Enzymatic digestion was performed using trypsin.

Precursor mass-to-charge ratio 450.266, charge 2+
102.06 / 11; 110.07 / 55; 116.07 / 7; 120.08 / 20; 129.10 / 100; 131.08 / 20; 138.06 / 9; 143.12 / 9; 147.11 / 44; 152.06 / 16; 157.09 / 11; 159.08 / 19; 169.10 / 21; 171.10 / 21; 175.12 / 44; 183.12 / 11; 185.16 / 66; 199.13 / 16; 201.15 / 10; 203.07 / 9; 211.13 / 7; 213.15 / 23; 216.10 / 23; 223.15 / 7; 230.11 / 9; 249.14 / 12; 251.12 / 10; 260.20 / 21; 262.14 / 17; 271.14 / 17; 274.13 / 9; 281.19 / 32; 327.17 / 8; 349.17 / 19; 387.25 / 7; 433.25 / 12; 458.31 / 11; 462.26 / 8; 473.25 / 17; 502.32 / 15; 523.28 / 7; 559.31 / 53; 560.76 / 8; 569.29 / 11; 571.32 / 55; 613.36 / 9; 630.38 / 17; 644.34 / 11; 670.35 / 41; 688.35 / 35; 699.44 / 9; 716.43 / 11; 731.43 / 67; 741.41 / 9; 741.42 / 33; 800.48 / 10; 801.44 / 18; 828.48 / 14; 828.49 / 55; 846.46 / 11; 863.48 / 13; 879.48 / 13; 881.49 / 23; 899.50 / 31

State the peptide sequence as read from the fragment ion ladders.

Precursor m/z 450.266, charge 2+, neutral mass 898.517 Da.

Here is the y series, read from the C-terminus and starting from water plus a proton (19.018):
y1 147.11: +128.09 = K
y2 260.20: +113.09 = L/I
y4 502.32: +242.12 = a gap (could be E + L/I, or K + N, or N + Q, in either order)
y5 630.38: +128.06 = Q
y6 731.43: +101.05 = T
y7 828.48: +97.05 = P
MH+ exceeds the last y ion by 71.04, corresponding to A

What the steps support is APTQ<242.12>LK; they leave the rest open. I and L are not distinguished.

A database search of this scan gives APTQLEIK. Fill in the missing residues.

- LE: calculated 242.127, observed 242.12
The whole peptide comes to 898.512 Da, against 898.517 measured.

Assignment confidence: very high, 99%
Fragment assignments: 102.06 is imm E, 147.11 is y1, 169.10 is b2, 260.20 is y2, 502.32 is y4, 613.36 is y5-17, 630.38 is y5, 731.43 is y6, 828.48 is y7